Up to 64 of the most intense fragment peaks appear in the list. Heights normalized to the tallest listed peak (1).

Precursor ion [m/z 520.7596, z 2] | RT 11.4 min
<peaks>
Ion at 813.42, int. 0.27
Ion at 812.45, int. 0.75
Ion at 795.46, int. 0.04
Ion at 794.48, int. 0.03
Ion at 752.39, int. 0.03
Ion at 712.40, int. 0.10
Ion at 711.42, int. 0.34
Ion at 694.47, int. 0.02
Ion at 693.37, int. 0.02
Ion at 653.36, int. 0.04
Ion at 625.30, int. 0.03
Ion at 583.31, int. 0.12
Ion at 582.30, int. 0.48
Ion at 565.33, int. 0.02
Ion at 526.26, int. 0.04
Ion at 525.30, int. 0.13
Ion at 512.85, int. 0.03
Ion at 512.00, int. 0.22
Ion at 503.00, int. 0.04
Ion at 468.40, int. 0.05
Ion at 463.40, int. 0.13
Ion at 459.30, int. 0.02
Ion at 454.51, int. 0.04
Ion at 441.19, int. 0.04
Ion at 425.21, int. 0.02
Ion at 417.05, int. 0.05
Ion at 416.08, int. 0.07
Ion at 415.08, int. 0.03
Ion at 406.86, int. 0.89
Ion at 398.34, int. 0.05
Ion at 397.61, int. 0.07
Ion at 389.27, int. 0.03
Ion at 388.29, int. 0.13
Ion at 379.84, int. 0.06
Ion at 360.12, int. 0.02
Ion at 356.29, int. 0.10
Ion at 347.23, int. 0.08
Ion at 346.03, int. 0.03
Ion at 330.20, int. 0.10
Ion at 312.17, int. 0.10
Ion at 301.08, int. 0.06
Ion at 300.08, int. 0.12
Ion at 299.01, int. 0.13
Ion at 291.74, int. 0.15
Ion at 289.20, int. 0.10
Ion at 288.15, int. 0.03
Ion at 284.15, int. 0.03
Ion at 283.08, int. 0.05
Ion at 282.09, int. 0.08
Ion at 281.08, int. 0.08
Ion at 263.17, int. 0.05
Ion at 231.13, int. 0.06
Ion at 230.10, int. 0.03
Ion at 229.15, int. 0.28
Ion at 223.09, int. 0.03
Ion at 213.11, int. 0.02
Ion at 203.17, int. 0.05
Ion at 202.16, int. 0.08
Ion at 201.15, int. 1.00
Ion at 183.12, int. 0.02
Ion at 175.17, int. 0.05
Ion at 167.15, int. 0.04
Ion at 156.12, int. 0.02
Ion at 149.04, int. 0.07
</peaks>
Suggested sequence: DITEGHVNR - almost certain
Formula: C42H69N15O16
Monoisotopic mass: 1039.5047 Da
Error: -0.0 ppm
Share of listed intensity explained: 78%
Source protein: Major tropism determinant N-terminal domain-containing protein (Ccel_1095, B8HZV4)
Location: 117-125
Species: Ruminiclostridium cellulolyticum
Measured neutral mass: 1039.505 Da
Peptide ends: one end was not made by the enzyme
Fragment assignments: 201.15: a2 | 406.86: y7^2 | 812.45: y7 | 582.30: y5 | 711.42: y6 | 229.15: b2 | 813.42: y7+i | 512.00: precursor-H2O^2 | 291.74: y5^2 | 388.29: y3 | 463.40: y8^2 | 525.30: y4 | 583.31: y5+i | 289.20: y2 | 712.40: y6+i | 330.20: b3 | 312.17: b3-H2O | 356.29: y6^2 | 175.17: y1 | 263.17: y4^2 | 795.46: y7-NH3 | 653.36: b6 | 441.19: b4-H2O | 526.26: y4+i | 625.30: a6 | 752.39: b7 | 794.48: y7-H2O | 389.27: y3+i | 693.37: y6-H2O | 459.30: b4 | 565.33: y5-NH3

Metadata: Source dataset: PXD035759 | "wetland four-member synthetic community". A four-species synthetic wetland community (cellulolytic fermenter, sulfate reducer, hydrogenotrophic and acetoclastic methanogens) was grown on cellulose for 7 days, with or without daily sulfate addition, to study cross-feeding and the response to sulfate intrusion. Experimental condition: organism: Ruminiclostridium cellulolyticum + Desulfovibrio vulgaris + Methanospirillum hungatei + Methanosaeta concilii; strain: H10 + Hildenborough + JF-1 + GP6; material: cells (quad-culture cell pellet); medium: modified VM medium with 10 g/L cellulose. Proteolysis: trypsin. Instrument: LTQ Orbitrap Elite, HCD. Fragment masses are of low resolution, good to about 0.5 m/z.